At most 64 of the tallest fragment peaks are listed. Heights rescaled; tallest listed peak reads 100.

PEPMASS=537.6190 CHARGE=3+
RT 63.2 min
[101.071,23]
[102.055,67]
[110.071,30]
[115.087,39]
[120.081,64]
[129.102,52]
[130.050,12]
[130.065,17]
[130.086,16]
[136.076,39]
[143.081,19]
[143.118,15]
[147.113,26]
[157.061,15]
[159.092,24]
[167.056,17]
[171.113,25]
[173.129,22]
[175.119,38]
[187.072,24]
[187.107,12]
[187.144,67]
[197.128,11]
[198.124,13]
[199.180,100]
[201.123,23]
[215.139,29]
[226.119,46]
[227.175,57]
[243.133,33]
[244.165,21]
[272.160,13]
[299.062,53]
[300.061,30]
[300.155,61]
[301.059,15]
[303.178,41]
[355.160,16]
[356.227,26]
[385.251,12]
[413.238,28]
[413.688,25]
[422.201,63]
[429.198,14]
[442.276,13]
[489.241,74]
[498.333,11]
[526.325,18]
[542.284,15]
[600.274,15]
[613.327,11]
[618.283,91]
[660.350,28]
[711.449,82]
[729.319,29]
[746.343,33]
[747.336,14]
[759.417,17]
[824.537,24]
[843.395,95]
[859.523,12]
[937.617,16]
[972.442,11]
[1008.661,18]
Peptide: LLLGELEPQEGEQR, high, 99%
Mods: none
Theoretical neutral mass: 1609.8312 Da
Mass error: +2.5 ppm
Backbone bonds with an ion: 9 of 13
Observed mass: 1609.835 Da
Order not shown by the fragments: L3-E5, G11-E12
Assigned peaks:
ion	m/z
a2	199.180
y7	843.395
y5	618.283
y4	489.241
Imm-E	102.055
y7 2+	422.201
int(LGE)	300.155
b2	227.175
y2	303.178
y1	175.119
y6	746.343
y6-NH3	729.319
int(LLGE)	413.238
y7-NH3 2+	413.688
Imm-Q	101.071
b5	526.325
int(EPQ)	355.160
y5-H2O	600.274
int(GELE)	429.198
y8	972.442

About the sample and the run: Taxonomy: Drosophila melanogaster. Proteolysis was carried out with trypsin. These are HCD spectra acquired on Q Exactive.